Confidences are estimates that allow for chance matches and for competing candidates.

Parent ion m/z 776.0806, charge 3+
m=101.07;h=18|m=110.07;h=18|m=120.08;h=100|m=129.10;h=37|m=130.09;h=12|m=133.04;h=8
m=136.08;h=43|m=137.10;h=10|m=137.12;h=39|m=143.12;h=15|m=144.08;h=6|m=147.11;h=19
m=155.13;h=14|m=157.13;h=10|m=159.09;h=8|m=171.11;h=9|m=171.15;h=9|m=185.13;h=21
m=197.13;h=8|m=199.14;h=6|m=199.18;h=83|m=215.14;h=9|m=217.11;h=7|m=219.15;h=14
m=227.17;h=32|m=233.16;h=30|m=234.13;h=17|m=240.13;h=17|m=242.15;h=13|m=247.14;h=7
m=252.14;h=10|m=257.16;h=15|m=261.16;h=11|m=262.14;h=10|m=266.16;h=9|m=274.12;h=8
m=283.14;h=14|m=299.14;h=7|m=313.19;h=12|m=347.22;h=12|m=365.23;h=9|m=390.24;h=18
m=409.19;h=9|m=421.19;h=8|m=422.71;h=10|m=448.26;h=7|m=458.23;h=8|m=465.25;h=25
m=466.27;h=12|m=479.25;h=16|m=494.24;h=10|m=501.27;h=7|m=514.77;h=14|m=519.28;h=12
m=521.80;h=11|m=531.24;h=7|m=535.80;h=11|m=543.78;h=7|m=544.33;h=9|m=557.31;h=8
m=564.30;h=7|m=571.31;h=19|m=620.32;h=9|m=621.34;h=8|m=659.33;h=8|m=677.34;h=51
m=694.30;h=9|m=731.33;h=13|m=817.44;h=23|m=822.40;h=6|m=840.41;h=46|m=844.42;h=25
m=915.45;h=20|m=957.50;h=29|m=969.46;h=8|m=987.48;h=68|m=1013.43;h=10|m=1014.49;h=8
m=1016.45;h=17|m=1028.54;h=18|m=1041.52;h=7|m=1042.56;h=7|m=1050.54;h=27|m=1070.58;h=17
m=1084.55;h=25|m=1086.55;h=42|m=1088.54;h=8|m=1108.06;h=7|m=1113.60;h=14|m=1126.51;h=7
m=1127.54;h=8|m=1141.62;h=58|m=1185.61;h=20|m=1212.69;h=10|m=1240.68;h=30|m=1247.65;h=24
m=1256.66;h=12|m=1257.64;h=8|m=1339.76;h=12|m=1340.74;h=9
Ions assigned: y1 at 147.11, y2 at 262.14, y3 at 390.24, y4 at 519.28, y5 at 620.32, y6 at 677.34, y7 at 840.41, y8 at 987.48, y8^2+ at 494.24, y9 at 1086.55, y9^2+ at 543.78, y10 at 1185.61, y11 at 1256.66, y18^2+ at 1050.54, b2 at 227.17, b7 at 844.42, b7^2+ at 422.71, b8 at 957.50, b8^2+ at 479.25, b9 at 1070.58, b9^2+ at 535.80, b10 at 1141.62, b10^2+ at 571.31, b11 at 1240.68, b12 at 1339.76, y1-H2O at 129.10, y1-NH3 at 130.09, y4-H2O at 501.27, y6-H2O at 659.33, y7-H2O at 822.40, y8-H2O at 969.46, y18-H2O^2+ at 1041.52, a2 at 199.18, a11 at 1212.69, int. AV-CO at 143.12, int. LA-CO at 157.13, int. AV at 171.11, int. VV-CO at 171.15, int. LA at 185.13, int. VV at 199.14, int. VF-CO at 219.15, int. VF at 247.14, Imm-F at 120.08, Imm-Y at 136.08
Sequence: IISSD(cam)RDLLAVVFYGTEKDK, probability 35%; IISSDRD(cam)LLAVVFYGTEKDK, probability 35%
Too few site-determining ions to place the modification firmly.
Measured neutral mass: 2325.220 Da

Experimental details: The sample derives from Homo sapiens. Sample conditions: strain: HEK293T; material: nuclear extract pull-down; extract: mononucleosome pull-down, in-gel digest; bait: H2AK119ub1 mononucleosome and unmodified H2A mononucleosome mixed. The peptides result from digestion with trypsin. The spectra come from Q Exactive, and fragmentation was by HCD.